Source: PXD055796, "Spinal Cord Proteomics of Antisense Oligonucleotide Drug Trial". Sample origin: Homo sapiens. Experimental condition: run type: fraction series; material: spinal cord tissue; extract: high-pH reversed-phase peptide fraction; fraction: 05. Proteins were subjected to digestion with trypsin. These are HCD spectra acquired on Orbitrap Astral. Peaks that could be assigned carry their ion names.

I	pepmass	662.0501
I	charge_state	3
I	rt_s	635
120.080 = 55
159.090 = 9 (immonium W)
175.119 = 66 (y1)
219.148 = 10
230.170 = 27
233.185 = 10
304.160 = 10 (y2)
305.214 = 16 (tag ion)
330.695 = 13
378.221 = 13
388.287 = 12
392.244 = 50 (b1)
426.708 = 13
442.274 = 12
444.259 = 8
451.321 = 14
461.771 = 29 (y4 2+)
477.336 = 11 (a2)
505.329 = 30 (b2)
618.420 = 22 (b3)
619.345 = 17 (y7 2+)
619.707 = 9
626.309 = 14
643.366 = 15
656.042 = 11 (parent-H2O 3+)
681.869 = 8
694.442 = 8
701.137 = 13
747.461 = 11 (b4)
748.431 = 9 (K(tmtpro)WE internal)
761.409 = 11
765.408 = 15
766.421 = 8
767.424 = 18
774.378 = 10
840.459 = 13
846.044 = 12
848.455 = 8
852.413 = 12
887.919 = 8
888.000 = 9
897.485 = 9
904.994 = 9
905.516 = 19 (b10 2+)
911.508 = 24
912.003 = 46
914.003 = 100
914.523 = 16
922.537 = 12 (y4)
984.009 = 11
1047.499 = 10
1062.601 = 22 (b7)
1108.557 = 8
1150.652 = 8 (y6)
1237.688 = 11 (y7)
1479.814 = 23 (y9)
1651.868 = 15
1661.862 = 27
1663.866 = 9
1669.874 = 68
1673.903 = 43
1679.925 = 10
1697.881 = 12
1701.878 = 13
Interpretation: (tmtpro)-SILESLDK(tmtpro)WER
Estimated probability: 99%
Precursor error: -0.1 ppm
Explained intensity: 32%
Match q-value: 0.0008
Taxon: Homo sapiens
Residues the ladder does not order: L6-D7, K8-W9